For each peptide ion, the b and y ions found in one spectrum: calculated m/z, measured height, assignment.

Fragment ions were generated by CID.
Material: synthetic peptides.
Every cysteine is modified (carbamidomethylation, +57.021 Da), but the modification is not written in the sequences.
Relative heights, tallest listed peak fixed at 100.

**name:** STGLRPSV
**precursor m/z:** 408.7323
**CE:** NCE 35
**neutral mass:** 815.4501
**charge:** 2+
M/Z & height & Annotation \\
189.087 & 36 & b2 \\
302.171 & 18 & y3 \\
314.692 & 4 & y6^2 \\
350.193 & 12 & b7^2 \\
359.193 & 12 & b4 \\
365.216 & 8 & y7^2 \\
458.272 & 18 & y4 \\
515.294 & 20 & b5 \\
571.356 & 8 & y5 \\
628.378 & 100 & y6 \\
699.378 & 6 & b7 \\
$$$$

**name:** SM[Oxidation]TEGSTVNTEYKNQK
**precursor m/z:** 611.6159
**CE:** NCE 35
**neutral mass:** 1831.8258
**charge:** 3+
M/Z & height & Annotation \\
235.075 & 10 & b2 \\
275.171 & 12 & y2 \\
336.122 & 3 & b3 \\
340.690 & 1 & y5^2 \\
389.214 & 3 & y3 \\
455.735 & 3 & y7^2 \\
465.165 & 8 & b4 \\
517.309 & 5 & y4 \\
522.186 & 3 & b5 \\
562.291 & 8 & y9^2 \\
656.331 & 4 & y11^2 \\
680.373 & 3 & y5 \\
710.266 & 1 & b7 \\
722.817 & 4 & b13^2 \\
749.363 & 19 & y13^2 \\
779.838 & 3 & b14^2 \\
799.886 & 100 & y14^2 \\
809.415 & 4 & y6 \\
843.867 & 6 & b15^2 \\
$$$$

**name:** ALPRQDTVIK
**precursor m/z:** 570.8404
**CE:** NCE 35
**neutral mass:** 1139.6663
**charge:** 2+
M/Z & height & Annotation \\
185.128 & 2 & b2 \\
260.197 & 26 & y2 \\
359.265 & 3 & y3 \\
391.711 & 4 & b7^2 \\
438.282 & 4 & b4 \\
441.246 & 7 & b8^2 \\
460.313 & 55 & y4 \\
478.780 & 60 & y8^2 \\
497.788 & 5 & b9^2 \\
535.322 & 4 & y9^2 \\
681.368 & 79 & b6 \\
703.398 & 6 & y6 \\
782.416 & 16 & b7 \\
859.500 & 1 & y7 \\
881.484 & 100 & b8 \\
956.552 & 18 & y8 \\
994.568 & 76 & b9 \\
$$$$

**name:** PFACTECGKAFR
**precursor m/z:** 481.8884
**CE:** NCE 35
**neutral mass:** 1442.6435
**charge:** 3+
M/Z & height & Annotation \\
175.119 & 1 & y1 \\
245.128 & 8 & b2 \\
316.166 & 3 & b3 \\
322.187 & 2 & y2 \\
369.689 & 7 & y6^2 \\
393.224 & 6 & y3 \\
434.211 & 2 & y7^2 \\
476.196 & 7 & b4 \\
521.319 & 1 & y4 \\
564.750 & 11 & y9^2 \\
577.244 & 1 & b5 \\
578.341 & 4 & y5 \\
600.268 & 100 & y10^2 \\
673.803 & 51 & y11^2 \\
706.286 & 2 & b6 \\
738.372 & 3 & y6 \\
968.462 & 1 & y8 \\
$$$$